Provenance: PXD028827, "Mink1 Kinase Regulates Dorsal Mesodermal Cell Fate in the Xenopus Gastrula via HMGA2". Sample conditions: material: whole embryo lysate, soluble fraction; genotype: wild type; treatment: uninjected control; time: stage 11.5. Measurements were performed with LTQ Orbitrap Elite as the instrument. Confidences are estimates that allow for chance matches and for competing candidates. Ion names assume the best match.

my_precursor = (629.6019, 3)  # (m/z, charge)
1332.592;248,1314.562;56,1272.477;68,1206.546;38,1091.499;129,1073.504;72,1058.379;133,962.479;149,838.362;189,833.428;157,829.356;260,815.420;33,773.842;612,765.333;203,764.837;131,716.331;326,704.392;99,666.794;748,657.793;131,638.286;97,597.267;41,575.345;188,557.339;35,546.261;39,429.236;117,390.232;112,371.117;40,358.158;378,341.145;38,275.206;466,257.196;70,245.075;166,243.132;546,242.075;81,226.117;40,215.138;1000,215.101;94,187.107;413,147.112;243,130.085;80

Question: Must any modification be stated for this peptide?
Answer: Yes, the peptide bears phosphorylation on S6.

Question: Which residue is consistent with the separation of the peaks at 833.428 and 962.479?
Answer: The gap is 129.051, which matches glutamate (E), residue mass 129.043.

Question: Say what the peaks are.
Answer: 147.112 y1, 275.206 y2, 390.232 y3, 575.345 y5, 704.392 y6, 833.428 y7, 962.479 y8, 1091.499 y9, 546.261 y9++, 1206.546 y10, 765.333 y13++, 243.132 b2, 358.158 b3, 130.085 y1-NH3, 257.196 y2-H2O, 187.107 y3-NH3++, 557.339 y5-H2O, 815.420 y7-H2O, 1073.504 y9-H2O, 638.286 y11-H3PO4++, 1332.592 y12-H3PO4, 666.794 y12-H3PO4++, 716.331 y13-H3PO4++, 773.842 y14-H3PO4++, 838.362 y15-H3PO4++, 215.138 a2, 215.101 internal DV, 245.075 internal ED

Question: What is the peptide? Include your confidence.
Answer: IEDVGS[Phospho]DEEEEGKDKK
Estimated confidence: very strong
Other possibilities: none in contention

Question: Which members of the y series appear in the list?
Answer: y1, y2, y3, y5, y6, y7, y8, y9, y10 and y13.

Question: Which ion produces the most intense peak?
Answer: Assignment for m/z 215.138: a2, i.e. the first 2 residues (IE), charge 1+, minus CO.

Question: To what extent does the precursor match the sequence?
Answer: From the calculated m/z, 629.6016, an error of +0.5 ppm follows.